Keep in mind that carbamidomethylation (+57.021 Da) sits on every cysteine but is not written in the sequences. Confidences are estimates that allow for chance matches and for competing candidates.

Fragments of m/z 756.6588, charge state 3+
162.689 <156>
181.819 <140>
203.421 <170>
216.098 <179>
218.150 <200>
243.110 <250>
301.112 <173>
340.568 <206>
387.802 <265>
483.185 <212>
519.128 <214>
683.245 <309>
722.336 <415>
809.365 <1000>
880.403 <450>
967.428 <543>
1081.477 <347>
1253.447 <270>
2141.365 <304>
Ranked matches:
1) ANGTEQADGQGASNSASSQSSDAK | highly likely, 90%
Modified residues: none | Chemical formula: C85H138N30O43 | Mass error: +0.5 ppm | Share of listed intensity explained: 58% | Precursor neutral mass: 2266.955 Da | Residues the ladder does not order: A1-G3, T4-S13, S18-D22, A23-K24
Annotation: y2+ +AK = 218.15 | y7+ = 722.34 | y8+ +S = 809.37 | y9+ +A = 880.40 | y10+ +S = 967.43 | y11+ +N = 1081.48 | b3+ +ANG = 243.11 | internal SQ = 216.10

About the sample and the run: The proteins were cleaved with trypsin. Peptides were fragmented with HCD.